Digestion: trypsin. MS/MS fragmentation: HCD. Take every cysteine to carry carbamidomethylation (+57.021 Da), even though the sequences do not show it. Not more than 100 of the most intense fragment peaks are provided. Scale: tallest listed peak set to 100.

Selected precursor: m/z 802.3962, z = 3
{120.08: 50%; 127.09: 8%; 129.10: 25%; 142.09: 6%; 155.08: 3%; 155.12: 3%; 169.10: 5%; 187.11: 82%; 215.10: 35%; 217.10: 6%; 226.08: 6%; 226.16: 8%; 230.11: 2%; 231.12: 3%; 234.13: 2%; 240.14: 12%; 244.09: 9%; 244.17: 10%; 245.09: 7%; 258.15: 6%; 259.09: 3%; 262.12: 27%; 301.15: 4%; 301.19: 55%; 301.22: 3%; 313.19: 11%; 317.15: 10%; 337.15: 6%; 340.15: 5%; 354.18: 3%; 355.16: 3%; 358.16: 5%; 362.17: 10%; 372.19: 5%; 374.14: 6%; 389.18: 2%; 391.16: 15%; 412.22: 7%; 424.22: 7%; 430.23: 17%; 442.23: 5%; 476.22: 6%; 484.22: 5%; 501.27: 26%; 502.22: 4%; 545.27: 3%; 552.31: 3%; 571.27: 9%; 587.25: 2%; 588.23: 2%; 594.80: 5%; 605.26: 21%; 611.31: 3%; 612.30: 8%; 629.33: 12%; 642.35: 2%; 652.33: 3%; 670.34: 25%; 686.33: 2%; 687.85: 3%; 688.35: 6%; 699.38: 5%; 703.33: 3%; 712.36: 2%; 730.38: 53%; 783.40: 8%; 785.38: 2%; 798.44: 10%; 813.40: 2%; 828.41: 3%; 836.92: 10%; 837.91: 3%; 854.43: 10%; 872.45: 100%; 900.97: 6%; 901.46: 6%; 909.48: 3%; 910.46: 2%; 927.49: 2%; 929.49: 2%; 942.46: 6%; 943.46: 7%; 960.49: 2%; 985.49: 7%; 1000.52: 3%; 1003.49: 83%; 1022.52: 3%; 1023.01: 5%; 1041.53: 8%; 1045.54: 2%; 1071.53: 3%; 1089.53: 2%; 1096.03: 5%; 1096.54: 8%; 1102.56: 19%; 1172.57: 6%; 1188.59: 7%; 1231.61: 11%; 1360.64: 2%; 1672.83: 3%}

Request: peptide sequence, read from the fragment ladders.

With m/z 802.3962 and charge 3+, the precursor has a neutral mass of 2404.167 Da.

Starting from water plus a proton (19.018), the y series reads from the C-terminus:
y2 244.17: +225.15 = a gap that could be K + P
y3 301.19: +57.02 = G
y4 430.23: +129.04 = E
y5 501.27: +71.04 = A
y6 629.33: +128.06 = Q
y7 730.38: +101.05 = T
y9 872.45: +142.07 = a gap consistent with A + A
y10 1003.49: +131.04 = M
y11 1102.56: +99.07 = V
y12 1231.61: +129.05 = E
y13 1360.64: +129.03 = E
y? 1672.83: +312.19 = a gap consistent with R + R
Last y -> MH+ (whole peptide): 732.34 = a gap of unknown composition

From the N-terminus, the b series, with one proton (1.007) as its origin:
b2 215.10: +214.09 = a gap that could be D + V
b3 362.17: +147.07 = F
b4 476.22: +114.05 = N
b5 605.26: +129.04 = E
b? 1045.54: +440.28 = a gap of unknown composition

Between the cleavages of b 605.26 and y 1672.83, by the precursor mass: 128.09 = K

These steps get as far as <214.09>FNEK<312.19>EEVM<142.07>TQAEG<225.15>, leaving the gaps open.

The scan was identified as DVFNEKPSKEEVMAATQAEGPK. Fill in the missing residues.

- DV: calculated 214.095, observed 214.09
- PSK: calculated 312.180, observed 312.19
- AA: calculated 142.074, observed 142.07
- PK: calculated 225.148, observed 225.15
Whole peptide: calculated 2404.158 Da, measured 2404.167.

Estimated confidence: high, 99%
Peak labels: 244.17 [y2] | 301.19 [y3] | 430.23 [y4] | 501.27 [y5] | 629.33 [y6] | 730.38 [y7] | 872.45 [y9] | 1003.49 [y10] | 1102.56 [y11] | 1231.61 [y12] | 1360.64 [y13] | 1672.83 [y16] | 836.92 [y16²⁺] | 900.97 [y17²⁺] | 1022.52 [y19²⁺] | 1096.03 [y20²⁺] | 215.10 [b2] | 362.17 [b3] | 476.22 [b4] | 605.26 [b5] | 1045.54 [b9] | 129.10 [y1-H2O] | 226.16 [y2-H2O] | 412.22 [y4-H2O] | 612.30 [y6-NH3] | 712.36 [y7-H2O] | 783.40 [y8-H2O] | 854.43 [y9-H2O] | 985.49 [y10-H2O] | 828.41 [y16-NH3²⁺] | 587.25 [b5-H2O] | 588.23 [b5-NH3] | 187.11 [a2] | 127.09 [GP-CO internal] | 155.08 [GP internal] | 226.08 [NE-H2O internal] | 230.11 [TQ internal] | 231.12 [VM internal] | 234.13 [FN-CO internal] | 240.14 [EK-H2O internal] | 244.09 [NE internal] | 258.15 [EK internal] | 259.09 [EE internal] | 262.12 [FN internal] | 301.15 [ATQ internal] | 313.19 [KPS internal] | 340.15 [EEV-H2O internal] | 354.18 [NEK-H2O internal] | 355.16 [AEGP internal] | 358.16 [EEV internal] | 372.19 [NEK internal] | 391.16 [FNE internal] | 442.23 [EKPS internal] | 571.27 [PSKEE internal] | 670.34 [PSKEEV internal] | 120.08 [immonium F] | 1023.01 [y19²⁺ iso1] | 1096.54 [y20²⁺ iso1]